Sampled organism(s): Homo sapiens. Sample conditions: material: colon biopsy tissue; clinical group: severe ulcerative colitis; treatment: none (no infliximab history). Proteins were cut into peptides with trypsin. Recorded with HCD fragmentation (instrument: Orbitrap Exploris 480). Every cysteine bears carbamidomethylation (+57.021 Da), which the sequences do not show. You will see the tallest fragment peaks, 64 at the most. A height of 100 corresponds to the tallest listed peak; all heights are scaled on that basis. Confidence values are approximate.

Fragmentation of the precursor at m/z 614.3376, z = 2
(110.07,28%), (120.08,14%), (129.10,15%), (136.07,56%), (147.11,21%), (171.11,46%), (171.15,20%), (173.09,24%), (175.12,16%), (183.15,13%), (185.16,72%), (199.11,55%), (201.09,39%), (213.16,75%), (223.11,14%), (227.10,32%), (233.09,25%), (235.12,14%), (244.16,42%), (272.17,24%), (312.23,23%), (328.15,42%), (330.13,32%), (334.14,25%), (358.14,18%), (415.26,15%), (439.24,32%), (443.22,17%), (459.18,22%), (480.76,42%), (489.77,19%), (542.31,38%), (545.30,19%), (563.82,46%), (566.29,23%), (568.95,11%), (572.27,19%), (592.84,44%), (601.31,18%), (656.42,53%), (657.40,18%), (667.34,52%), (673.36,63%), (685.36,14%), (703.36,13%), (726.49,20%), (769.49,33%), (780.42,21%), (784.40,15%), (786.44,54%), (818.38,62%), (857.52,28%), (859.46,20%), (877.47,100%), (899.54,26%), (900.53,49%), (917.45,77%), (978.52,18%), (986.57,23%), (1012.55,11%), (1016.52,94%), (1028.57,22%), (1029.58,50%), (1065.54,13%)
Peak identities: 147.11 y1 +K; 244.16 y2 +P; 415.26 y3 +K[Carbamyl]; 656.42 y5 +IQ; 769.49 y6 +I; 900.53 y7 +M; 1029.58 y8 +E; 563.82 y9++ +P; 199.11 b2 +TP; 328.15 b3 +E; 459.18 b4 +M; 572.27 b5 +I; 685.36 b6 +I; 129.10 y1-H2O; 1012.55 y8-NH3; 667.34 b6-H2O; 171.11 a2; 358.14 internal PEM
Likeliest peptide: TPEMIIQK[Carbamyl]PK
Probability: 90%
Modifications: carbamylation on K8
Molecular formula: C54H94N14O16S
Share of listed intensity explained: 29%
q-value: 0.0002
Order not shown by the fragments: none